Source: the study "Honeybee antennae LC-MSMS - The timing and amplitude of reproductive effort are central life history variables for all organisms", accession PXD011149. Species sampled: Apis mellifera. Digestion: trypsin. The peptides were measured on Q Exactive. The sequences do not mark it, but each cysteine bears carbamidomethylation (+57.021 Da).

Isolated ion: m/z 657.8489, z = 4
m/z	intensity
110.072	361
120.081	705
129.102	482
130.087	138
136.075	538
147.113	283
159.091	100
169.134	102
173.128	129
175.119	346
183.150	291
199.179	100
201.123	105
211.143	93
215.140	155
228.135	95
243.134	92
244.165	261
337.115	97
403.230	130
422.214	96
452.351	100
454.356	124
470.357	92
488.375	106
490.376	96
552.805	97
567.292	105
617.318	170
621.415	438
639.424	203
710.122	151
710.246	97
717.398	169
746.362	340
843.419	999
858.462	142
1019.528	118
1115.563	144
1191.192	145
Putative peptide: EIFQNIHHIITGATPLPEVDVER - fairly high
Mods: none
Calculated mass: 2627.3708 Da
Precursor mass error: -1.6 ppm
Cleavages seen: 5 of 22
Organism: Apis mellifera
Neutral mass: 2627.366 Da
Assigned peaks: imm(H) 110.072, imm(F) 120.081, y1+ 175.119, internal-PL-CO 183.150, internal-PL 211.143, a2+ 215.140, internal-NI 228.135, b2+ 243.134, y3+ 403.230, y7++ 422.214, y6+ 746.362, y7+ 843.419, b9-NH3+ 1115.563